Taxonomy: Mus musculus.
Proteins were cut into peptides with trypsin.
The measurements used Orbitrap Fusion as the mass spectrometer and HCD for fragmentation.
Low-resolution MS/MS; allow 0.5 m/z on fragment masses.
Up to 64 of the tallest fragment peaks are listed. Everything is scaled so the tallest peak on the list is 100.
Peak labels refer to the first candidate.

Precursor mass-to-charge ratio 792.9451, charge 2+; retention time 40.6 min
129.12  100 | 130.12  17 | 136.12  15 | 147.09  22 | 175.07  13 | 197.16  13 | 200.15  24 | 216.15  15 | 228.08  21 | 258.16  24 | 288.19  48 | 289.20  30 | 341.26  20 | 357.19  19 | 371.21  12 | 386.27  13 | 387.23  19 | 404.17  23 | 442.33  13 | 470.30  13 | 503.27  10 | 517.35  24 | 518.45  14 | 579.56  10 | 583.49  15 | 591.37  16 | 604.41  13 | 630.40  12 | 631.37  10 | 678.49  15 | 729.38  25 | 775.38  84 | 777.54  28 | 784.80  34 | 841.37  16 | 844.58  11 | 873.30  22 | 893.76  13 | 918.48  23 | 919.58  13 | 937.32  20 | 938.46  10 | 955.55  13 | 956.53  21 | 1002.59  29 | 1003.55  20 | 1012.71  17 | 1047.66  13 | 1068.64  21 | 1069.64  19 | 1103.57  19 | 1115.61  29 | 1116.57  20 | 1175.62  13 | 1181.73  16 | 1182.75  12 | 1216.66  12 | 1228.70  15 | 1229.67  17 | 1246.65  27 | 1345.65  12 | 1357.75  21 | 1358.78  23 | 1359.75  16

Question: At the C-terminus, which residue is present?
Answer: Lysine, written K.

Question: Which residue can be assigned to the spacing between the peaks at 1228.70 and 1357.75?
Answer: Spacing 129.05 -> glutamate (E), residue mass 129.04.

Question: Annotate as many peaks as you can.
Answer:
129.12 y1-H2O
147.09 y1
200.15 a2
228.08 b2
258.16 y2-H2O
357.19 b3
386.27 y3-H2O
387.23 y3-NH3
404.17 y3
442.33 a4
470.30 b4
517.35 y4
583.49 b5
591.37 b10^2
630.40 y5
784.80 precursor-NH3^2
955.55 b8
1002.59 y8
1003.55 y8 isotope
1068.64 b9
1115.61 y9
1116.57 y9 isotope
1181.73 b10
1182.75 b10 isotope
1228.70 y10
1357.75 y11

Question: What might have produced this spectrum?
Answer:
1) KVEILENEIIQEK [0.99]

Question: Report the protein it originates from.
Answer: Girdin (Ccdc88a, Q5SNZ0), residues 506 to 518.

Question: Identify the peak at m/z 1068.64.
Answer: Ion b9 is the peak at m/z 1068.64: the first 9 residues (KVEILENEI), charge 1+.

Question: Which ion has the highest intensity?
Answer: The annotation at m/z 129.12 is y1-H2O, which stands for the last residue (K), charge 1+ after loss of water.

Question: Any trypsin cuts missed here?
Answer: Yes: after K1 (1 in all).